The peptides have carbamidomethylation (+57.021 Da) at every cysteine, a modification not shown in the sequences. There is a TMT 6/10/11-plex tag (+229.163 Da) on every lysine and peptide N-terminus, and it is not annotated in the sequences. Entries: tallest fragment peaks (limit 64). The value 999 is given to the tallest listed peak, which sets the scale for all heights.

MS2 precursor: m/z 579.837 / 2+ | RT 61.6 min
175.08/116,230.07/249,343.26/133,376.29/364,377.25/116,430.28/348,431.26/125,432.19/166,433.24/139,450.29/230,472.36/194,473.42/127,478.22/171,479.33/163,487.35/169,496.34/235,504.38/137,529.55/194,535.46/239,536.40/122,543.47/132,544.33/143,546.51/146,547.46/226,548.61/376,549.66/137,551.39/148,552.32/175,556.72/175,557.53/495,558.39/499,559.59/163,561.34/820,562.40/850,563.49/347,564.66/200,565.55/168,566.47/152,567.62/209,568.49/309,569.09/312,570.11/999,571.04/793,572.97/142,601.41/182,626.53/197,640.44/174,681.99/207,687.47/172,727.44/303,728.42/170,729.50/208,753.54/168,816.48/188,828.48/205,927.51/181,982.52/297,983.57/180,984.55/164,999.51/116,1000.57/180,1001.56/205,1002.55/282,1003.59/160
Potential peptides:
- LEEAGVVGR (99%)
Mods: only the fixed ones | Elemental formula: C47[13C]4H88N13[15N]O16 | Cleavages seen: 8 of 8 | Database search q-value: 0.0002
Fragment assignments:
175.08/116 <y1>,230.07/249 <?>,343.26/133 <b1>,376.29/364 <?>,377.25/116 <?>,430.28/348 <y4>,431.26/125 <y4 iso1>,432.19/166 <?>,433.24/139 <?>,450.29/230 <?>,472.36/194 <b2>,473.42/127 <?>,478.22/171 <?>,479.33/163 <?>,487.35/169 <y5>,496.34/235 <?>,504.38/137 <?>,529.55/194 <?>,535.46/239 <?>,536.40/122 <?>,543.47/132 <?>,544.33/143 <?>,546.51/146 <?>,547.46/226 <?>,548.61/376 <?>,549.66/137 <?>,551.39/148 <?>,552.32/175 <?>,556.72/175 <?>,557.53/495 <?>,558.39/499 <y6>,559.59/163 <y6 iso1>,561.34/820 <?>,562.40/850 <?>,563.49/347 <?>,564.66/200 <?>,565.55/168 <?>,566.47/152 <?>,567.62/209 <?>,568.49/309 <?>,569.09/312 <?>,570.11/999 <?>,571.04/793 <?>,572.97/142 <?>,601.41/182 <b3>,626.53/197 <?>,640.44/174 <?>,681.99/207 <?>,687.47/172 <y7>,727.44/303 <?>,728.42/170 <?>,729.50/208 <b5>,753.54/168 <?>,816.48/188 <y8>,828.48/205 <b6>,927.51/181 <b7>,982.52/297 <?>,983.57/180 <?>,984.55/164 <?>,999.51/116 <?>,1000.57/180 <?>,1001.56/205 <?>,1002.55/282 <?>,1003.59/160 <?>

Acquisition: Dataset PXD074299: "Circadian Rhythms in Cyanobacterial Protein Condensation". The specimen is from Synechococcus elongatus PCC 7942 = FACHB-805. Sample conditions: strain: PCC 7942; time: dawn; extract: soluble supernatant fraction. enzyme=trypsin. The mass spectrometer used was Orbitrap Fusion Lumos, with CID as the fragmentation method. The fragment scans are low resolution (about ±0.5 m/z).